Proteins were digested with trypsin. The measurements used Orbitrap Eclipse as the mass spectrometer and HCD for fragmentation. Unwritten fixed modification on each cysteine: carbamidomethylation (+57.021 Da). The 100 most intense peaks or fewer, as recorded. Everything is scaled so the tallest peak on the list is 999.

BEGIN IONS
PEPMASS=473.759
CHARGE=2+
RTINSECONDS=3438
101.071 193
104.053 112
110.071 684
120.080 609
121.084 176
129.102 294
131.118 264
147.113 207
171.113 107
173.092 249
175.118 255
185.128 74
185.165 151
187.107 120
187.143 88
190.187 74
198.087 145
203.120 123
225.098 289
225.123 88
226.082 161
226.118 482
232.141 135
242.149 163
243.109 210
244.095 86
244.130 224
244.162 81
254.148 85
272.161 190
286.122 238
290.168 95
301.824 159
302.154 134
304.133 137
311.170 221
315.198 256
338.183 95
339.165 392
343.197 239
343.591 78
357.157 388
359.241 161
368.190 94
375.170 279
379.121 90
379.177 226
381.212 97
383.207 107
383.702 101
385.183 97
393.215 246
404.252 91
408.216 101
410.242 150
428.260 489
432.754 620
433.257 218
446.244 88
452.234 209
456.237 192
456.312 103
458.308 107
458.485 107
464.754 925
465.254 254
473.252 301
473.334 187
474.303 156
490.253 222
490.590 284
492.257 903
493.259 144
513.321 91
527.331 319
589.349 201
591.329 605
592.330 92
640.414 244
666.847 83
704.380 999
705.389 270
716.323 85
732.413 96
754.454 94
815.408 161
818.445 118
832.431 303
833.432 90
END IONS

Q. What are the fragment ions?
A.
m/z 175.12: y1 +R
m/z 232.14: y2 +G
m/z 379.18: y3 +M[Oxidation]
m/z 492.26: y4 +I
m/z 591.33: y5 +V
m/z 818.45: y7 +NL
m/z 243.11: b2 +QN
m/z 428.26: y4-CH4SO
m/z 527.33: y5-CH4SO
m/z 640.41: y6-CH4SO
m/z 754.45: y7-CH4SO
m/z 225.10: b2-H2O
m/z 226.08: b2-NH3
m/z 338.18: b3-H2O
m/z 339.17: b3-NH3
m/z 101.07: a1
m/z 464.75: precursor-H2O++
m/z 104.05: immonium M
m/z 465.25: precursor-H2O++ isotope
m/z 493.26: y4 isotope
m/z 592.33: y5 isotope

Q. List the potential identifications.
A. QNLVIM[Oxidation]GR
Assignment confidence: very high, 99%
Lower-ranked matches: none found

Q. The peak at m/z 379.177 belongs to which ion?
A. You are looking at y3 at m/z 379.177, which corresponds to the last 3 residues (MGR), charge 1+.

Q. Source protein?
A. Dihydrofolate reductase (DHFR, Q2MH30), residues 48 to 55.

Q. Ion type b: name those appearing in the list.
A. b2.

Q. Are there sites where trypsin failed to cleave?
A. No site was missed.